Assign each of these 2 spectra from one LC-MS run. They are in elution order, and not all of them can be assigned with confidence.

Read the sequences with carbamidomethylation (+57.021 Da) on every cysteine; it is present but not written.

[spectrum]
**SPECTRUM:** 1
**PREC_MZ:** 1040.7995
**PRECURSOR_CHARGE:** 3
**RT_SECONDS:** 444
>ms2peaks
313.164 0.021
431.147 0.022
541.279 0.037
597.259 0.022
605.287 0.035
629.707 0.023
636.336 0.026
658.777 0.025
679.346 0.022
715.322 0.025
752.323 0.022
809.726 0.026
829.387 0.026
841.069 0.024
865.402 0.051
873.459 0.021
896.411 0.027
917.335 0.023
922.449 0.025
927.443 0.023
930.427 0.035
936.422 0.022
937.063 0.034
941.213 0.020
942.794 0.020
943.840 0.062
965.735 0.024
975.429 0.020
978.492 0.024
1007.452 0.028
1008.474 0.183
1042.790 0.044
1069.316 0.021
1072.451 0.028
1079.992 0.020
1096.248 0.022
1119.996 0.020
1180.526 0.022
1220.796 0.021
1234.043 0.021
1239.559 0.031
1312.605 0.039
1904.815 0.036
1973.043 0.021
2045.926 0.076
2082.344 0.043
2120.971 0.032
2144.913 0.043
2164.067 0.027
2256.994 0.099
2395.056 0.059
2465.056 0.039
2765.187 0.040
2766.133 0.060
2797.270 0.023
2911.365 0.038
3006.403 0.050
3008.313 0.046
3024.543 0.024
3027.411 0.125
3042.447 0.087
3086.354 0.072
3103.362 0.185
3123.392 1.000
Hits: no reliable match
Neutral mass: 3119.377 Da

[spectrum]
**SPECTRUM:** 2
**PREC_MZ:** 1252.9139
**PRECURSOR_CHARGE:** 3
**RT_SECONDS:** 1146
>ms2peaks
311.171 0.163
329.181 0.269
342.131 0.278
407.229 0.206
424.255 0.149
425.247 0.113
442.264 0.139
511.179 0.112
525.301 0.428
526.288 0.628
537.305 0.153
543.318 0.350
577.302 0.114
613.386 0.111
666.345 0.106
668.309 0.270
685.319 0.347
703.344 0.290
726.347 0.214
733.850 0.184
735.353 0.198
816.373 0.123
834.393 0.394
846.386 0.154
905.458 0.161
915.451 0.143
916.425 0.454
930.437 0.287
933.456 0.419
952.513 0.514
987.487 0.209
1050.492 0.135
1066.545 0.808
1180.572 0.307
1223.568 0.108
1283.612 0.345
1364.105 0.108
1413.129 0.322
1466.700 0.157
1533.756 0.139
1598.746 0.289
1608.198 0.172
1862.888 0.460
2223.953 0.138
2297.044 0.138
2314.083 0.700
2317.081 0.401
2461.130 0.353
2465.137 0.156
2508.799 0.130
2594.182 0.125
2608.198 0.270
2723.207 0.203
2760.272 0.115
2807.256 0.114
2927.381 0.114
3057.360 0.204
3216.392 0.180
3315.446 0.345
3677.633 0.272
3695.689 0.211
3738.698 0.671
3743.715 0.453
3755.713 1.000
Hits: none found
Neutral mass: 3755.720 Da
Part of the spectrum fits: QVTLTCMVTDFM(ox)PEDIYVEWTNNGKTELNYK/3 at m/z 1252.58, with 329.181 [b3], 442.264 [b4], 537.305 [y4], 666.345 [y5], 703.344 [b6], 933.456 [b8], 952.513 [y8]

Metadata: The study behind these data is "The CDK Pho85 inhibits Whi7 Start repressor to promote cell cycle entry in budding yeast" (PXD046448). Origin (species): Saccharomyces cerevisiae. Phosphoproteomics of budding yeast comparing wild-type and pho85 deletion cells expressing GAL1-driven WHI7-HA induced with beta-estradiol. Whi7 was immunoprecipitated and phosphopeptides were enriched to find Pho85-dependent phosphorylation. Conditions of this sample: genotype: wild type. Proteolytic enzyme: trypsin.